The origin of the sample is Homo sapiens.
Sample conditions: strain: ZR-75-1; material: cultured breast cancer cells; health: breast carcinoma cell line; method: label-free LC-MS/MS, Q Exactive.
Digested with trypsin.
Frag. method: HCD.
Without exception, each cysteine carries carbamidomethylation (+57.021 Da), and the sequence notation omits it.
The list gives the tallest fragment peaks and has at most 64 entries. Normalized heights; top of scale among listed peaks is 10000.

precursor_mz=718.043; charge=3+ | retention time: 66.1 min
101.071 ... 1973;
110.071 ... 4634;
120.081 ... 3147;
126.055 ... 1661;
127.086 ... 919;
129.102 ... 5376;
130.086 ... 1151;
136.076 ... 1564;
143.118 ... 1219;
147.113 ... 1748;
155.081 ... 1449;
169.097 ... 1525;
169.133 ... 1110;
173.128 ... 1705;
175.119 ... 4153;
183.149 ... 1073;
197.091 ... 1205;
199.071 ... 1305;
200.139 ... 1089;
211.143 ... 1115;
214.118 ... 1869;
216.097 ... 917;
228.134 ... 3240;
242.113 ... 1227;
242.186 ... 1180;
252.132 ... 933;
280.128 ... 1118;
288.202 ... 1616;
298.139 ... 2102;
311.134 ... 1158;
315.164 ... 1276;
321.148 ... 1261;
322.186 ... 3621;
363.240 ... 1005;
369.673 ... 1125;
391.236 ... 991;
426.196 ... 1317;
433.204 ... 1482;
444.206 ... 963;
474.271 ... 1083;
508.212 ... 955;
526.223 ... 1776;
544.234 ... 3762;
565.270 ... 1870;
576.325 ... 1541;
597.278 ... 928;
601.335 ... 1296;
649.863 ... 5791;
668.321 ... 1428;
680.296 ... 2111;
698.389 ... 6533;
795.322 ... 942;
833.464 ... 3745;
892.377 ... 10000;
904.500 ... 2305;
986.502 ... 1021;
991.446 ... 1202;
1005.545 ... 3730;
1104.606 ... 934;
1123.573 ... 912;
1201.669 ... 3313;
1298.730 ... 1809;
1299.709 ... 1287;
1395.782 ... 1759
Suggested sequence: VNPGSSSQPPPVTAGSLSWKR
Reliability: secure, 99%
PTMs: none; Explained intensity: 38%; Bonds covered: 10 of 20; Organism: Homo sapiens; Residues whose order the peaks leave open: V1-N2, P3-Q8, G15-L17, S18-K20
Peaks accounted for:
- 101.071: immonium Q
- 175.119: y1
- 197.091: b2-17
- 214.118: b2
- 216.097: internal AGS
- 242.113: internal PGS
- 391.236: internal PPPV
- 544.234: internal PGSSSQ
- 576.325: y4
- 601.335: y11(2+)
- 649.863: y12(2+)
- 698.389: y13(2+)
- 833.464: y7
- 904.500: y8
- 1005.545: y9
- 1104.606: y10
- 1201.669: y11
- 1298.730: y12
- 1395.782: y13